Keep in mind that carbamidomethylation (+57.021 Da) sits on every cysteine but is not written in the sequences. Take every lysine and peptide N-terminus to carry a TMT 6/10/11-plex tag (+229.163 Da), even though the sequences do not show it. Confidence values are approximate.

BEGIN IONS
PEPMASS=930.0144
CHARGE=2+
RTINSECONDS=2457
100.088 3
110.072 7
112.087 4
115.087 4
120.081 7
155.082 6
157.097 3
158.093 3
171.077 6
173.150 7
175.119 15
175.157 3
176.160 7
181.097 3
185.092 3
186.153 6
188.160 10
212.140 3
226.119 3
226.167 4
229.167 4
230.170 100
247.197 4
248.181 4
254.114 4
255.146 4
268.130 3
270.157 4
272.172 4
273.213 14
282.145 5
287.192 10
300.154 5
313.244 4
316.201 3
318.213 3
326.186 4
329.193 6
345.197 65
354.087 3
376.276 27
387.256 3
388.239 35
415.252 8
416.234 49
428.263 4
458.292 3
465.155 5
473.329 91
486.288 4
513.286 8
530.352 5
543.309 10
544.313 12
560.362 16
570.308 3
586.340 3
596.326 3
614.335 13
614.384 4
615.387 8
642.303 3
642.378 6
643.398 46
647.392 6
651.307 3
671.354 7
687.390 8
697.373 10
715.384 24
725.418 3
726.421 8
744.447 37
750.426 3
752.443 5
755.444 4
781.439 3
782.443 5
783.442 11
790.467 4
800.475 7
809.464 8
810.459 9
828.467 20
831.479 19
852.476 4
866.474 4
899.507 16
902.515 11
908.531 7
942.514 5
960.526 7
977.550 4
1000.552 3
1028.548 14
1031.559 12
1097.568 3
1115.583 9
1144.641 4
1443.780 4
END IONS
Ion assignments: SP-28 internal = 157.097 | SP internal = 185.092 | cleaved tag = 230.170 | PTT-18 internal = 282.145 | PTT internal = 300.154 | b1 = 345.197 | y1 = 376.276 | a2 = 388.239 | b2 = 416.234 | y2 = 473.329 | b3 = 513.286 | y3 = 560.362 | a4 = 586.340 | b4-18 = 596.326 | b4 = 614.335 | y4 = 647.392 | a5 = 687.390 | b5-18 = 697.373 | b5 = 715.384 | y5 = 744.447 | a6 = 800.475 | b6-18 = 810.459 | b6 = 828.467 | y6 = 831.479 | b7 = 899.507 | y7-18 = 942.514 | y7 = 960.526 | a8 = 1000.552 | b8 = 1028.548 | y8 = 1031.559 | b9-18 = 1097.568 | b9 = 1115.583 | y9 = 1144.641 | y12 = 1443.780
Candidates, best first:
1. DAPTTLAESPSSPK (prob. 0.99)
Modified residues: only the fixed ones; Elemental formula: C75[13C]8H137N17[15N]2O28; Calculated mass: 1858.0090 Da; Precursor mass error: +2.8 ppm; Intensity explained: 62%; Bonds covered: 13 of 13; Order not fixed by the main ion series: none

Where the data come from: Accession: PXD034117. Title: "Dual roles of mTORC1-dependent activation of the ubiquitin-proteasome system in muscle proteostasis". Taxon: Mus musculus. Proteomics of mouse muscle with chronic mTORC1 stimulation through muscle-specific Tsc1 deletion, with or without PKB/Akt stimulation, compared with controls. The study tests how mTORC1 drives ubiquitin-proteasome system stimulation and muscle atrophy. Gastrocnemius or tibialis anterior lysed in SDC, trypsin digested, TMT 10-plex labeled, high-pH fractionated into 12 fractions; nanoLC (EASY-nLC 1000, C18, 90 min gradient) on Q Exactive HF, HCD. The sample: material: skeletal muscle. The sample was digested using trypsin. Measurements were performed with Q Exactive HF as the instrument.